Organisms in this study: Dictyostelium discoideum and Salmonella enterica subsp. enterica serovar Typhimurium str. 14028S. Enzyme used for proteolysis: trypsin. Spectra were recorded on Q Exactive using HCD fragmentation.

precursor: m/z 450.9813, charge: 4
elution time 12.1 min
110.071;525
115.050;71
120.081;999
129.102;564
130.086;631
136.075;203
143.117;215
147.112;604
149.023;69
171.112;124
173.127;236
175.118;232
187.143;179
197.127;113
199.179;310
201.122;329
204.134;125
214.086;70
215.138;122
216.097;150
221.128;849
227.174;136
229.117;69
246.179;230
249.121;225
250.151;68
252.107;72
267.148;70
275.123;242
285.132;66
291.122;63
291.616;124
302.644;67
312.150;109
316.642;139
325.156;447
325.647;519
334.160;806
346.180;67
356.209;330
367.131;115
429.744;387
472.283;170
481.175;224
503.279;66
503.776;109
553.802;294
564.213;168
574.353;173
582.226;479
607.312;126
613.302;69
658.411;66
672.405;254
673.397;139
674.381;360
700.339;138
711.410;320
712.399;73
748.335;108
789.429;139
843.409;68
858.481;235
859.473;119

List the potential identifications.
1. GGDHNTITFFHNTIVK [99%]

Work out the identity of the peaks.
ion	m/z
y1	147.112
y2	246.179
y5	574.353
y6	711.410
y6^2	356.209
y7	858.481
y7^2	429.744
y8^2	503.279
y9^2	553.802
b2	115.050
b4	367.131
b5	481.175
b6	582.226
b6^2	291.616
y1-H2O	129.102
y1-NH3	130.086
b6-H2O	564.213
imm H	110.071
imm F	120.081

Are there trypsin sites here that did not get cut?
The peptide contains none.

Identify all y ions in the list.
y1, y2, y5, y6, y7, y8 and y9.

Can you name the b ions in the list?
b2, b4, b5 and b6.